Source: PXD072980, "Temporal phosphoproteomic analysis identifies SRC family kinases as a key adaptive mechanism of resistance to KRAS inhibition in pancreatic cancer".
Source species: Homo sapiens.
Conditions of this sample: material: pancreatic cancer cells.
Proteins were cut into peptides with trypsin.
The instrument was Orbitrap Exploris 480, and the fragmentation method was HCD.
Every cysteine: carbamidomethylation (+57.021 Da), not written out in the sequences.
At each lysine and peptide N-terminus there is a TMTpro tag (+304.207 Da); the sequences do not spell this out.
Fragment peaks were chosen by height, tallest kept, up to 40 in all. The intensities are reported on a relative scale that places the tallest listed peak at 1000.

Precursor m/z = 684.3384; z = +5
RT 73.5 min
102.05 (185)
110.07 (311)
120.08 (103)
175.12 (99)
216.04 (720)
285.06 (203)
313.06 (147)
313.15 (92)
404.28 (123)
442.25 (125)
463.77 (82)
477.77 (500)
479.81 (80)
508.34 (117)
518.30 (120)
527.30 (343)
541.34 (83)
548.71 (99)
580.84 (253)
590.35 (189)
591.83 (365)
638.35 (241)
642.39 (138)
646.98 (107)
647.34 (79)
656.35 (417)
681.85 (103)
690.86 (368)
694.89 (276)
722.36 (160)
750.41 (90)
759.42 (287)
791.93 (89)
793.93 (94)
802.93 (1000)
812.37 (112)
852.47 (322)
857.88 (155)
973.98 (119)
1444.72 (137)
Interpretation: VHTPSGAVEECY(ph)VSELDSDKHTIR - 99%
Mass error: -0.4 ppm
Backbone bonds with an ion: 17 of 23
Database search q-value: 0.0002
Source protein: Filamin-C (FLNC, Q14315)
Residues: 2444-2467
Organism: Homo sapiens
Ions assigned: y1 at 175.12, y5++ at 479.81, y7++ at 580.84, y8++ at 638.35, y9++ at 694.89, y10++ at 759.42, y11++ at 802.93, y12++ at 852.47, y13++ at 973.98, b1 at 404.28, b2 at 541.34, b3 at 642.39, b6++ at 442.25, b7++ at 477.77, b8++ at 527.30, b9++ at 591.83, b10++ at 656.35, b12++ at 857.88, y10-H2O++ at 750.41, y11-H2O++ at 793.93, b8-H2O++ at 518.30, b10-H2O++ at 647.34, internal PSGA at 313.15, imm E at 102.05, imm H at 110.07, imm Y(ph) at 216.04